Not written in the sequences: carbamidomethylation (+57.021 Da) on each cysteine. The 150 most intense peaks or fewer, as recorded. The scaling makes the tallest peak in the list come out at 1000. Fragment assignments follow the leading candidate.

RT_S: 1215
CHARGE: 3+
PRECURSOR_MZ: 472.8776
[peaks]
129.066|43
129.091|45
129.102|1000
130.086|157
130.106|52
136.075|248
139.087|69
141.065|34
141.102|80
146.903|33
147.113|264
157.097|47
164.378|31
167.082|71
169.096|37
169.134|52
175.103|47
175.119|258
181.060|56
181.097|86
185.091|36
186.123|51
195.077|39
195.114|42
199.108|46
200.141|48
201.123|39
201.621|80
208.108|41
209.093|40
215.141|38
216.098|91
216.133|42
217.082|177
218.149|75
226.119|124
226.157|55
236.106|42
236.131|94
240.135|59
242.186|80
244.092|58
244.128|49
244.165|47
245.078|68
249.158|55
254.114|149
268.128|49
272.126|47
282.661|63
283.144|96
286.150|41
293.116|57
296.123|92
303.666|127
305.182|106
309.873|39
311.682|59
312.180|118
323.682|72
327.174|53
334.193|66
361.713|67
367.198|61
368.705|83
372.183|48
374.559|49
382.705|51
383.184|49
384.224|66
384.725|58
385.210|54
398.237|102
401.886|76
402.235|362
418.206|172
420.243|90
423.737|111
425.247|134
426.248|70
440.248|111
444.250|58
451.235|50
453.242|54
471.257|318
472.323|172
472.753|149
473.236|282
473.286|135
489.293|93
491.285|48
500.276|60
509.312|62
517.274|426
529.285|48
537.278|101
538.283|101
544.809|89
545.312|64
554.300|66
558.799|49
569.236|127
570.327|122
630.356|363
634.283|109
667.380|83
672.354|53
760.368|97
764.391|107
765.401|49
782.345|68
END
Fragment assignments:
129.102,y1-H2O
130.086,y1-NH3
130.106,y1-H2O iso1
147.113,y1
200.141,y2-H2O
201.123,y2-NH3
201.621,y4²⁺
216.098,a2
218.149,y2
236.131,y5-H3PO4²⁺
244.092,b2
305.182,y3
334.193,y7-H3PO4²⁺
372.183,b3
383.184,y7²⁺
384.224,y4-H2O
385.210,y4-NH3
402.235,y4
471.257,y5-H3PO4
569.236,y5
570.327,y6-H3PO4
667.380,y7-H3PO4
Shortlist:
  NEKLS[Phospho]PVS[Phospho]PSAK, 99%
Modified residues: phosphorylation on S5 and phosphorylation on S8 | Chemical formula: C54H95N15O25P2 | Monoisotopic mass: 1415.6099 Da | Mass error: +0.8 ppm | Matched intensity: 31% | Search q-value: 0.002 | From protein: Ankyrin-2 (Ank2, Q8C8R3) | Species: Mus musculus | Observed mass: 1415.611 Da

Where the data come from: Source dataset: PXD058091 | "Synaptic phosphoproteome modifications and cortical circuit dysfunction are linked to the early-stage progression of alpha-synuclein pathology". Source species: Mus musculus. Conditions of this sample: strain: C57; material: sensorimotor cortex homogenate; treatment: monomeric alpha-synuclein (control); time: 3 months post-injection; extract: phosphopeptide enrichment (PolyMAC). The protease used was trypsin. Note that the data were acquired on Orbitrap Fusion Lumos with HCD fragmentation.